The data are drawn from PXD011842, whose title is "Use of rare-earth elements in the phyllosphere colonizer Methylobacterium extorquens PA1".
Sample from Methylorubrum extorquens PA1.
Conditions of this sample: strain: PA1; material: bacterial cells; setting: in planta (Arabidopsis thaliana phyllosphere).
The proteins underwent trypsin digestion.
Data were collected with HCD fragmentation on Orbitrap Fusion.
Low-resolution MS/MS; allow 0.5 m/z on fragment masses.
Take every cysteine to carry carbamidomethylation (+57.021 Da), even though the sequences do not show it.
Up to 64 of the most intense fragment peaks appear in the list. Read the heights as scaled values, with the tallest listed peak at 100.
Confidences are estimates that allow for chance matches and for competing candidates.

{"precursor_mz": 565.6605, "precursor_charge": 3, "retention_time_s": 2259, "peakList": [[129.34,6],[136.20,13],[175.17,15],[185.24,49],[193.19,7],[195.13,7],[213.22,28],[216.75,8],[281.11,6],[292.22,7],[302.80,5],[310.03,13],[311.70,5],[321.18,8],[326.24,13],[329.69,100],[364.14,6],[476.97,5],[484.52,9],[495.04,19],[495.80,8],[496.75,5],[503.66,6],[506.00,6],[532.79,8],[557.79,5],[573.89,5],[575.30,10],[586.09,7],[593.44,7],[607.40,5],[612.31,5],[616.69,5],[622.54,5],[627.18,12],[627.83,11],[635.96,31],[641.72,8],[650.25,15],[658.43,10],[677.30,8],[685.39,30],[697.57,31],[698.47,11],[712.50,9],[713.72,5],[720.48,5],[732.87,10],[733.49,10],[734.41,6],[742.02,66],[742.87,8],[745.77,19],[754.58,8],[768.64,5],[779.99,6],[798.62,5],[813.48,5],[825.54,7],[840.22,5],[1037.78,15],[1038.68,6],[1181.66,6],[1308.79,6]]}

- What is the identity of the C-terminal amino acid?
  R = arginine.

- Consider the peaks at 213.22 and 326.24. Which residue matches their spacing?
  A residue mass of 113.08, that of leucine or isoleucine (L/I), matches the observed gap of 113.02.

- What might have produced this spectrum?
  VILVGNLGRDPETRR - near certain

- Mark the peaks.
  175.17 = y1 | 185.24 = a2 | 195.13 = b2-18 | 213.22 = b2 | 216.75 = y3^2 | 281.11 = y4^2 | 326.24 = b3 | 329.69 = y8^3 or y5^2 | 495.04 = y13^3 | 532.79 = y14^3 | 607.40 = y10^2 | 635.96 = y11^2 | 658.43 = y5 | 685.39 = y12^2 | 732.87 = y13-18^2 | 742.02 = y13^2 | 798.62 = y14^2 | 1037.78 = b10 | 1038.68 = b10+i